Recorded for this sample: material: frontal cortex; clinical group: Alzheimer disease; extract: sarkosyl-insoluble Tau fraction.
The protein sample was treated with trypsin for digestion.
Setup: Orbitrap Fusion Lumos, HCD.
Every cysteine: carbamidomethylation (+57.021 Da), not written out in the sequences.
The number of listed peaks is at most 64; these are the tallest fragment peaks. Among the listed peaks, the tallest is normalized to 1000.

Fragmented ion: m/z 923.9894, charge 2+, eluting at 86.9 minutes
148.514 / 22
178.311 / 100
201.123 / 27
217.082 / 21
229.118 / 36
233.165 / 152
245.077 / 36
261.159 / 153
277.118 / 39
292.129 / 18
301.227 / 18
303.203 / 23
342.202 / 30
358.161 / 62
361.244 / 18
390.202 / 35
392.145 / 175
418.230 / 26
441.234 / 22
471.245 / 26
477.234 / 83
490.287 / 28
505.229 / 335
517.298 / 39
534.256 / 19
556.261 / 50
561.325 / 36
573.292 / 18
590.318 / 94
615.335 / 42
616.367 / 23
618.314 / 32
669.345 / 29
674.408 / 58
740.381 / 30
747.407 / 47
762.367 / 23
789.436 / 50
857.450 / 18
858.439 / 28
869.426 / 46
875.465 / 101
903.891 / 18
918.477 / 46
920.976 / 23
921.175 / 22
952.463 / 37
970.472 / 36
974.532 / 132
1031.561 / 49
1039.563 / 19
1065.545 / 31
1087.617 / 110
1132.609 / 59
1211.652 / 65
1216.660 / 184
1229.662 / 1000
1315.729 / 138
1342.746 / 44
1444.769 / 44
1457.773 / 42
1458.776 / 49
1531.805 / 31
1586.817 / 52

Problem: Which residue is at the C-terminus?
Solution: The residue is lysine (K).

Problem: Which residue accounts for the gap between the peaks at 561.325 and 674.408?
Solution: The gap equals 113.083 and corresponds to leucine or isoleucine (L/I), which has a residue mass of 113.084.

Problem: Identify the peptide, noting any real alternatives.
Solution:
#1 IFEDIPTLEDLAETLK | 99%

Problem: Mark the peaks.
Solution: 1229.662 is y11, 505.229 is b4, 392.145 is int(FED), 261.159 is b2, 233.165 is a2, 590.318 is a5, 477.234 is a4, 1211.652 is y11-H2O, 358.161 is int(EDI), 1132.609 is y10, 674.408 is y6, 1586.817 is y14, 556.261 is int(PTLED), 789.436 is y7, 1031.561 is y9, 1458.776 is y13 13C, 918.477 is y8, 1342.746 is y12, 615.335 is y11^2, 1457.773 is y13, 277.118 is int(FE), 229.118 is int(DI), 561.325 is y5, 245.077 is int(ED), 390.202 is b3, 618.314 is b5, 669.345 is int(PTLEDL), 490.287 is y4, 858.439 is y15-H2O^2, 201.123 is int(DI-CO), 471.245 is int(LEDL), 441.234 is int(PTLE), 217.082 is int(ED-CO), 361.244 is y3